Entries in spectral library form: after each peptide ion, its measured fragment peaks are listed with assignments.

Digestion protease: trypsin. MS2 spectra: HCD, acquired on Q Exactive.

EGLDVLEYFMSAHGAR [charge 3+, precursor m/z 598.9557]
```text
(129.102 | 27)
(136.076 | 100) (imm Y)
(143.118 | 18)
(147.113 | 17)
(169.061 | 22) (b2-H2O)
(175.119 | 44) (y1)
(185.165 | 25) (internal VL-CO)
(187.071 | 34) (b2)
(187.108 | 37) (internal DV-CO)
(199.180 | 16)
(201.123 | 27) (internal LD-CO)
(213.160 | 18) (internal VL)
(215.102 | 27) (internal DV)
(215.139 | 40) (internal LE-CO)
(229.118 | 22) (internal LD)
(243.134 | 61) (internal LE)
(254.150 | 23)
(265.118 | 30) (internal EY-CO)
(282.145 | 37) (b3-H2O)
(283.143 | 32) (internal YF-CO)
(286.139 | 15) (internal GLD)
(293.113 | 16) (internal EY)
(303.177 | 32) (y3)
(311.139 | 17) (internal YF)
(351.166 | 30)
(397.172 | 93) (b4-H2O)
(406.196 | 16) (internal LEY)
(438.711 | 31) (y8^2)
(440.236 | 36) (y4)
(468.245 | 25)
(496.240 | 16) (b5-H2O)
(511.274 | 31) (y5)
(520.242 | 32) (y9^2)
(575.758 | 25) (y10-H2O^2)
(647.335 | 17)
(729.345 | 87) (y7)
(772.429 | 27)
(876.413 | 78) (y8)
(1039.476 | 47) (y9)
(1168.518 | 25) (y10)
```
Estimated probability: 0.99

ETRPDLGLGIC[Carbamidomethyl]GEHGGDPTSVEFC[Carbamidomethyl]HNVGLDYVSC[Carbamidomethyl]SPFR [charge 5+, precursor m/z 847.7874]
```text
(367.136 | 4) (internal HGGD)
(377.171 | 4) (y6^2)
(387.198 | 4) (b3)
(402.213 | 8) (y3-NH3)
(419.239 | 17) (y3)
(506.272 | 28) (y4)
(599.277 | 10) (b5)
(666.301 | 26) (y5)
(753.333 | 100) (y6)
(768.365 | 5) (b14^2)
(769.378 | 4) (b7)
(796.881 | 3) (b15^2)
(852.402 | 21) (y7)
(873.897 | 5) (b17-H2O^2)
(882.468 | 3) (b8)
(882.900 | 34) (b17^2)
(908.404 | 3)
(939.489 | 5) (b9)
(940.408 | 4)
(946.084 | 11) (b26^3)
(972.949 | 3) (b19-H2O^2)
(973.443 | 5) (b19-NH3^2)
(979.107 | 9) (b27^3)
(998.114 | 9) (b28^3)
(1015.464 | 5) (y8)
(1016.463 | 10) (b20-H2O^2)
(1025.470 | 3) (b20^2)
(1026.472 | 4)
(1035.809 | 3) (b29^3)
(1052.583 | 3)
(1068.149 | 4)
(1068.480 | 11)
(1072.452 | 4)
(1074.152 | 30) (b30^3)
(1119.172 | 4)
(1128.504 | 5) (b31^3)
(1139.522 | 5) (b22^2)
(1249.529 | 3)
(1398.665 | 3) (b13)
(1456.653 | 4)
```
Estimated probability: 0.99

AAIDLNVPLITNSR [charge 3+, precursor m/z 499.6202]
```text
(115.087 | 35) (a2)
(120.081 | 91)
(129.102 | 22)
(130.065 | 10)
(130.086 | 9)
(136.076 | 32)
(143.081 | 26) (b2)
(147.113 | 15)
(157.133 | 10)
(158.092 | 10) (y1-NH3)
(159.091 | 12)
(166.086 | 9)
(173.128 | 9)
(175.119 | 34) (y1)
(183.113 | 11)
(183.149 | 61) (internal PL-CO)
(186.124 | 10)
(187.144 | 9)
(201.123 | 38) (internal ID-CO)
(202.107 | 9)
(211.144 | 47) (internal PL)
(228.134 | 17) (internal LN)
(229.118 | 28) (internal ID)
(233.165 | 29)
(235.107 | 16)
(245.124 | 9) (y2-NH3)
(300.155 | 16) (internal AID)
(343.161 | 25) (internal DLN)
(371.192 | 30) (b4)
(376.193 | 14) (y3)
(400.734 | 23) (y7^2)
(442.230 | 13) (internal DLNV)
(477.241 | 74) (y4)
(485.236 | 11)
(590.325 | 97) (y5)
(598.320 | 12) (b6)
(697.385 | 10) (b7)
(703.409 | 41) (y6)
(739.481 | 34)
(800.461 | 100) (y7)
```
Estimated probability: 0.99

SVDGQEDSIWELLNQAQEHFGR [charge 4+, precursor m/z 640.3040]
```text
(186.087 | 30) (internal GQ)
(187.108 | 56) (b2)
(199.180 | 45)
(201.123 | 31) (internal SI)
(215.139 | 51) (internal EL-CO)
(232.140 | 67) (y2)
(243.109 | 39) (internal NQ)
(243.133 | 37) (internal EL)
(249.159 | 26)
(282.108 | 26)
(288.134 | 28) (internal WE-CO)
(299.102 | 37)
(300.119 | 42)
(301.114 | 32) (internal DGQ)
(316.129 | 87) (internal WE)
(367.197 | 34)
(379.209 | 50) (y3)
(395.193 | 32)
(413.203 | 27)
(429.214 | 40) (internal IWE)
(477.731 | 32) (y8-H2O^2)
(478.224 | 52) (y8-NH3^2)
(516.268 | 98) (y4)
(537.929 | 28)
(543.757 | 100) (y9^2)
(600.300 | 83) (y10^2)
(627.326 | 51)
(635.350 | 32)
(645.310 | 61) (y5)
(656.842 | 58) (y11^2)
(712.856 | 27) (y12-NH3^2)
(721.866 | 36)
(755.384 | 58)
(773.369 | 81) (y6)
(814.901 | 33)
(844.405 | 87) (y7)
(868.465 | 58)
(972.467 | 41) (y8)
(1086.505 | 85) (y9)
(1199.591 | 32) (y10)
```
Estimated probability: 0.99